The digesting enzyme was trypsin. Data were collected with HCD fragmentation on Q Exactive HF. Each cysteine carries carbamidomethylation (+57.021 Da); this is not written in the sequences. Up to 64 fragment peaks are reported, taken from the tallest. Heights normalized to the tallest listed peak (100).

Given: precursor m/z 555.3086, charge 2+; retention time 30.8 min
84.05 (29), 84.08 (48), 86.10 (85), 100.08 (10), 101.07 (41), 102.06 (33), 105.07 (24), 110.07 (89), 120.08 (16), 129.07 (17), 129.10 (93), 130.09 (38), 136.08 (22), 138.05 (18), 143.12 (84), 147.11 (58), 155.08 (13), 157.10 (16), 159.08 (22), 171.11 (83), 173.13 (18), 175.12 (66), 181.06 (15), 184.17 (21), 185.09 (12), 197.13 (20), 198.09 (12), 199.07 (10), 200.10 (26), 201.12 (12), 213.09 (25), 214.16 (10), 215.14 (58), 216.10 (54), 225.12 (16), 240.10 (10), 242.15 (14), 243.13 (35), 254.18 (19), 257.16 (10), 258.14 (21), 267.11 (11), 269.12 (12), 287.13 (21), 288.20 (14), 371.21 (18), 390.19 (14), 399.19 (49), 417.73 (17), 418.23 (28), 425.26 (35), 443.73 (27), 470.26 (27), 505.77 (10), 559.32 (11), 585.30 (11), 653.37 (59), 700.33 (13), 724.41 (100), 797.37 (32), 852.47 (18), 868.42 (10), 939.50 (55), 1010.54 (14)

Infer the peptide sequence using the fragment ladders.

The precursor has m/z 555.3086 and charge 2+, which gives a neutral mass of 1108.603 Da.

In the y series, reading runs from the C-terminus and begins at water plus a proton (19.018):
y1 175.12: +156.10 = R
y2 288.20: +113.08 = L/I
y3 425.26: +137.06 = H
y5 653.37: +228.11 = possibly D + L/I, or E + V, or M + P
y6 724.41: +71.04 = A
y7 852.47: +128.06 = Q
y8 939.50: +87.03 = S
y9 1010.54: +71.04 = A
From the last y ion to the whole peptide (MH+): 99.07 = V

For the b series, read from the N-terminus and start from a proton (1.007):
b2 171.11: +170.10 = possibly A + V, or G + L/I
b3 258.14: +87.03 = S

Putting the steps together: VASQA{228.11}HLR. This is not a full sequence. L is written for L/I.

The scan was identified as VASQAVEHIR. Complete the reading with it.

228.11: VE, 228.111 by calculation
Whole peptide: calculated 1108.599 Da, measured 1108.603.

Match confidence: 99%
Peak identities: 175.12 y1, 288.20 y2, 425.26 y3, 653.37 y5, 724.41 y6, 852.47 y7, 939.50 y8, 470.26 y8++, 1010.54 y9, 505.77 y9++, 171.11 b2, 258.14 b3, 417.73 y7-H2O++, 418.23 y7-NH3++, 143.12 a2, 159.08 int(AS), 198.09 int(SQ-H2O), 200.10 int(QA), 216.10 int(SQ), 267.11 int(EH), 269.12 int(ASQ-H2O), 287.13 int(ASQ), 84.05 E-H2O immonium, 86.10 L/I immonium, 101.07 Q immonium, 102.06 E immonium, 110.07 H immonium
Apparently also in the isolation window: ELAPDVDHSK/2 at m/z 555.78, with 147.11 y1, 243.13 b2, 371.21 y3, 585.30 y5, 700.33 y6, 797.37 y7, 868.42 y8